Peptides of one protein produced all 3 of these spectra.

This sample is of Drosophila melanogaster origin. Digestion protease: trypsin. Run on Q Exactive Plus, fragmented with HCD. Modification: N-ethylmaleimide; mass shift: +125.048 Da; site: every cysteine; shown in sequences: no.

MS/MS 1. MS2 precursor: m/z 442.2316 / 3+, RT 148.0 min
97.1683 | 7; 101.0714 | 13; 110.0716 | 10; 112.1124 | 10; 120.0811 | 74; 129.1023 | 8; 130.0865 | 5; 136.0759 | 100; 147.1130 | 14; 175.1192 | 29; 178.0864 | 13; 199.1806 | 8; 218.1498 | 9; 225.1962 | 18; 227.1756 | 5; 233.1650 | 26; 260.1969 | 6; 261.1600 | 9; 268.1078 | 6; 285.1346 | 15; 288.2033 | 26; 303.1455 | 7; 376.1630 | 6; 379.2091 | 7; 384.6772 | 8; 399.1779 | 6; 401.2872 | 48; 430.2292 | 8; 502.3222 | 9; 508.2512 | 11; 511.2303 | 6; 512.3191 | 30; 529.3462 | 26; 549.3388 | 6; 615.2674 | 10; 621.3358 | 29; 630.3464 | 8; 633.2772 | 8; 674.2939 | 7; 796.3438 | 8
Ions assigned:
Imm-Q 101.0714
Imm-H 110.0716
Imm-F 120.0811
Imm-Y 136.0759
y1 175.1192
internal LL-28 199.1806
internal LL 227.1756
internal FH 285.1346
y2 288.2033
b3 399.1779
y3 401.2872
y4-17 512.3191
y4 529.3462
b5-18 615.2674
b5 633.2772
b6 796.3438
Possible sequences:
  NFHSFYQLLR: 0.99

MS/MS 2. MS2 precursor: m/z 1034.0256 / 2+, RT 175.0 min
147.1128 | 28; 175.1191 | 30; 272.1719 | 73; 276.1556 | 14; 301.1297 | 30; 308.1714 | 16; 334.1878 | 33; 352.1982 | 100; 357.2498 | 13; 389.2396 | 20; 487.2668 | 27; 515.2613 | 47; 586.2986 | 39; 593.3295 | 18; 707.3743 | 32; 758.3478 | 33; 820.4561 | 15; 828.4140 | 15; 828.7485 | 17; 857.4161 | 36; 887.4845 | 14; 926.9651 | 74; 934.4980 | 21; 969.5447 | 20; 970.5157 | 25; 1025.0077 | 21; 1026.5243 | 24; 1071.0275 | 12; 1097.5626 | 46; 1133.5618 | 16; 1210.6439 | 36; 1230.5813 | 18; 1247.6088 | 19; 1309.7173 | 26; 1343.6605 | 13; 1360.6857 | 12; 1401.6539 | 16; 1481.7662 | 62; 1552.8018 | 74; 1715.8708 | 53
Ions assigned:
y1 147.1128
y2 276.1556
internal HY 301.1297
b3-18 334.1878
b3 352.1982
y3 389.2396
a4 487.2668
b4 515.2613
b5 586.2986
y5 593.3295
y6 707.3743
b7 758.3478
y7 820.4561
b8 857.4161
y16(2+) 926.9651
y8 934.4980
y9 1097.5626
b10 1133.5618
y10 1210.6439
b11-17 1230.5813
b11 1247.6088
y11 1309.7173
b12-17 1343.6605
b12 1360.6857
y13 1481.7662
y14 1552.8018
y15 1715.8708
Possible sequences:
  ITHYAGDVIYNINGFIEK: 0.90

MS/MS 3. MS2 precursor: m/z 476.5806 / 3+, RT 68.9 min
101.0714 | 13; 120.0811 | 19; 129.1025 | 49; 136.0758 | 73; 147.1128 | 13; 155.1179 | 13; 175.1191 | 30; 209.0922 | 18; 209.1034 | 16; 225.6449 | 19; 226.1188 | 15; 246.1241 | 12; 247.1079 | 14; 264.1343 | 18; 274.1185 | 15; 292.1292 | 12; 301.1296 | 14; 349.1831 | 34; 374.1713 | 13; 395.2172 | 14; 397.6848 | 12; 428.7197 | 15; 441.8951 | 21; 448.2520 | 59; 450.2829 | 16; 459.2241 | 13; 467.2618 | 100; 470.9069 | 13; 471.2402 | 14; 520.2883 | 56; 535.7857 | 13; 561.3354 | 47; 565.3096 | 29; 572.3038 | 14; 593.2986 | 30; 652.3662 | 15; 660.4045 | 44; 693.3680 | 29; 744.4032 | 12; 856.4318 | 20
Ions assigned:
Imm-Q 101.0714
Imm-F 120.0811
Imm-Y 136.0758
y1 175.1191
y3(2+) 225.6449
b2-17 226.1188
y6(2+) 428.7197
y3 450.2829
b4 459.2241
precursor-17(3+) 470.9069
precursor-17(3+) M+1 471.2402
y8(2+) 535.7857
y4 565.3096
b5 572.3038
y9(2+) 593.2986
y5 693.3680
y6 856.4318
Possible sequences:
  NKDTLYQDFKR: 0.99

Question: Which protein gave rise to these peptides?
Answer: Unconventional myosin ID (Myo31DF, Q23978).

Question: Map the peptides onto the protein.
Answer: NFHSFYQLLR (198-207), ITHYAGDVIYNINGFIEK (500-517), NKDTLYQDFKR (518-528).

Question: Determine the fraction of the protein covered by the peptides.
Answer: They account for 39 of the protein's 1011 residues (4%).